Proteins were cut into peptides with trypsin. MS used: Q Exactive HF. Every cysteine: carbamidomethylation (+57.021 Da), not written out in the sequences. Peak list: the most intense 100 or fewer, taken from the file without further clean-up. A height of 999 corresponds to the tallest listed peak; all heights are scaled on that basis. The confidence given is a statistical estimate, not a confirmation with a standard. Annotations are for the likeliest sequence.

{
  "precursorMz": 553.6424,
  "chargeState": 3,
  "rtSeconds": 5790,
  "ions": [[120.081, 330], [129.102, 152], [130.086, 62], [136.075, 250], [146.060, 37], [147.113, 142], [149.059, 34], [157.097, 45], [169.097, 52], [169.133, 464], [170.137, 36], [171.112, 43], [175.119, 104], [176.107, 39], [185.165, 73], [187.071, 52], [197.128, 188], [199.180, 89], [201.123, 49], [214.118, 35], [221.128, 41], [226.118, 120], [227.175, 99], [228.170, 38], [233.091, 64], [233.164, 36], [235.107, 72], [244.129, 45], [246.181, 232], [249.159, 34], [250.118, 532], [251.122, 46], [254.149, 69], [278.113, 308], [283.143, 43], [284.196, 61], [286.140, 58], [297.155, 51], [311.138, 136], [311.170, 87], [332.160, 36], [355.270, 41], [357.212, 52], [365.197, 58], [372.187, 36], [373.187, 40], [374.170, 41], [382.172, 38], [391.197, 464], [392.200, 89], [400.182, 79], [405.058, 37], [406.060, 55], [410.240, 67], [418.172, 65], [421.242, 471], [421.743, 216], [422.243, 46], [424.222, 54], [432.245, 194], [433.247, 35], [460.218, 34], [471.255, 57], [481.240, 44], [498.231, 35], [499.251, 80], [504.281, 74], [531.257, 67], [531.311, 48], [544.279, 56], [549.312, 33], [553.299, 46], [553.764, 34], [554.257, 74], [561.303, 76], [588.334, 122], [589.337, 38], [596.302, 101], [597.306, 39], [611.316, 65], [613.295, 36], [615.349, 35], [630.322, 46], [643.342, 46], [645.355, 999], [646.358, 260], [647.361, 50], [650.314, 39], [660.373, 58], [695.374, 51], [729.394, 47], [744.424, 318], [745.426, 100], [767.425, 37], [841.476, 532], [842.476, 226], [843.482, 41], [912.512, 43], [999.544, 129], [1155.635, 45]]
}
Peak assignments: 129.102 y(1)-H2O, 130.086 y(1)-NH3, 136.075 imm. Y, 147.113 y(1), 157.097 internal GV, 169.097 internal AP, 169.133 internal PV-CO, 170.137 internal PV-CO+i, 171.112 internal LG, 187.071 internal GE, 197.128 internal PV, 199.180 internal LL-CO, 214.118 internal VGG, 226.118 internal GVS-H2O, 227.175 internal LL, 228.170 y(2)-H2O, 244.129 internal GVS, 246.181 y(2), 250.118 a(2), 251.122 a(2)+i, 254.149 internal PVG, 278.113 b(2), 284.196 internal LLG, 286.140 internal VGE, 311.170 internal PVGG, 357.212 y(3)-H2O, 373.187 b(3)-H2O, 374.170 b(3)-NH3, 391.197 b(3), 392.200 b(3)+i, 410.240 internal PVGGV, 421.242 y(9)²⁺, 421.743 y(9)²⁺+i, 422.243 y(9)²⁺+2i, 432.245 y(4), 433.247 y(4)+i, 504.281 b(4), 531.311 y(5), 544.279 b(5)-NH3, 561.303 b(5), 588.334 y(6), 589.337 y(6)+i, 643.342 b(6)-NH3, 645.355 y(7), 646.358 y(7)+i, 647.361 y(7)+2i, 660.373 b(6), 729.394 b(7)-H2O, 744.424 y(8), 745.426 y(8)+i, 841.476 y(9), 842.476 y(9)+i, 843.482 y(9)+2i, 912.512 y(10), 999.544 y(11), 1155.635 y(13)
ID: NYLLGVSAPVGGVGEVK
Match probability: 99%
PTMs: none | Elemental formula: C75H123N19O23 | Precursor error: +0.9 ppm | Bonds covered: 14 of 16